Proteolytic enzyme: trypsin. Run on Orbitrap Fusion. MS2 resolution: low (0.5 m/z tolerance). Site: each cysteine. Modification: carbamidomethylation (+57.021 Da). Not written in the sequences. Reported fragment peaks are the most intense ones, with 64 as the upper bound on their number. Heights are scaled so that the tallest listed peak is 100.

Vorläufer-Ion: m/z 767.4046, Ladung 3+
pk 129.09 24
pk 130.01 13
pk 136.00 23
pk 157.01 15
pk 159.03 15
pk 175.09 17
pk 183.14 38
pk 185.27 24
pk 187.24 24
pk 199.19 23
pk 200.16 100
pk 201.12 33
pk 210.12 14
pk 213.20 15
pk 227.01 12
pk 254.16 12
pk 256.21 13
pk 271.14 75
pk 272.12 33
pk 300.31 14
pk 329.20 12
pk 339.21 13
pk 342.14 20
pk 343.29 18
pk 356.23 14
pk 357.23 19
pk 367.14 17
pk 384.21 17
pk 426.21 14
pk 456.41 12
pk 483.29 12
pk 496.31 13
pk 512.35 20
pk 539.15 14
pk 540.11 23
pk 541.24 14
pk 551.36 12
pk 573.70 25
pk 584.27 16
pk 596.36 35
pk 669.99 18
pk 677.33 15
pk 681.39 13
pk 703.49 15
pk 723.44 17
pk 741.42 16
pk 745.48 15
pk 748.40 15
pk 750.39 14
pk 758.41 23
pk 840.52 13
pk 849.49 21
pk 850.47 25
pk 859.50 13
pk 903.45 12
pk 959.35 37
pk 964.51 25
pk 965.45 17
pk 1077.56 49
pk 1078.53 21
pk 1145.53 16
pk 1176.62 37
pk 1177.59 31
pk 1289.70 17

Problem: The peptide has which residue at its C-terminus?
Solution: Lysine, written K.

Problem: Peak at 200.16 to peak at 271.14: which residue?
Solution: Peak-to-peak difference 70.98; matches alanine (A), residue mass 71.04.

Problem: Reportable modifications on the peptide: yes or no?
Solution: Nope.

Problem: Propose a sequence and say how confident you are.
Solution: AQALAEAGADLLVIDTAHGHQAK (very strong, 99%)

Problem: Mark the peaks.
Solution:
129.09: y1-H2O
183.14: b2-NH3
200.16: b2
254.16: b3-NH3
271.14: b3
329.20: y3-NH3
339.21: y6 2+
356.23: a4
384.21: b4
483.29: y4
584.27: b6
677.33: y6
748.40: y7
849.49: y8
959.35: y19 2+
964.51: y9
965.45: y9 13C
1077.56: y10
1078.53: y10 13C
1176.62: y11
1177.59: y11 13C
1289.70: y12

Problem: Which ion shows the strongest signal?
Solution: What appears at m/z 200.16 is b2, namely the first 2 residues (AQ), charge 1+.